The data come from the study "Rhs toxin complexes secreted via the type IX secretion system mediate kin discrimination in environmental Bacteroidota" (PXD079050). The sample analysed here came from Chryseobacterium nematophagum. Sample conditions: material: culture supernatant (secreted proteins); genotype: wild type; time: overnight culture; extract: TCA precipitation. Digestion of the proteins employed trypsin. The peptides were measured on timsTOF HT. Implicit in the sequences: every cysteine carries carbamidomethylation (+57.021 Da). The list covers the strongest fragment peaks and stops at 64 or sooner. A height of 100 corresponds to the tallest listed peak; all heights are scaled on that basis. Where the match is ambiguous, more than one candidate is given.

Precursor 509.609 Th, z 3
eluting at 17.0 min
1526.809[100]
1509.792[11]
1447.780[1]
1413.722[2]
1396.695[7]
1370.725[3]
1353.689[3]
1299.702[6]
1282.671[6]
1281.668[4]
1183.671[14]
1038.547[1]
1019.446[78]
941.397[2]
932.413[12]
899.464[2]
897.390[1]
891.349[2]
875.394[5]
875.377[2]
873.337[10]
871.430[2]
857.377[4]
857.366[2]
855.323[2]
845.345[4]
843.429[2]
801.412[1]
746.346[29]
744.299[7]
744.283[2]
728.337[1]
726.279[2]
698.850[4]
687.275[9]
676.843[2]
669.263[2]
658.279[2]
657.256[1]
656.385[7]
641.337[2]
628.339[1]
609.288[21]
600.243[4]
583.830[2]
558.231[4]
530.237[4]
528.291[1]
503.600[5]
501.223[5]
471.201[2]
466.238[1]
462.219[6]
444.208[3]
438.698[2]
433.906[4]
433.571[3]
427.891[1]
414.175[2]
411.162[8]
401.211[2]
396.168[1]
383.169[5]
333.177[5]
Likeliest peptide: LDN(deam)KRNEVRPER (probable)
Molecular formula: C62H107N23O22
Theoretical neutral mass: 1525.7961 Da
Organism: Chryseobacterium nematophagum
Precursor neutral mass: 1525.805 Da
Stretches of unproven order: N6-E7, V8-R9, P10-E11
Fragment assignments:
* 401.21 = y3+
* 656.39 = y5+
* 899.46 = y7+
* 528.29 = y8++
* 1183.67 = y9+
* 433.57 = y10+++
* 1413.72 = y11+
* 628.34 = b5+
* 871.43 = b7+
* 676.84 = b11++
* 1038.55 = y8-NH3+
* 583.83 = y9-NH3++
* 1281.67 = y10-NH3+
* 641.34 = y10-NH3++
* 1396.70 = y11-NH3+
* 698.85 = y11-NH3++
* 843.43 = a7+
* 503.60 = parent-H2O+++
* 1526.81 = parent+
* 433.91 = y10+++ M+1
* 1282.67 = y10-NH3+ M+1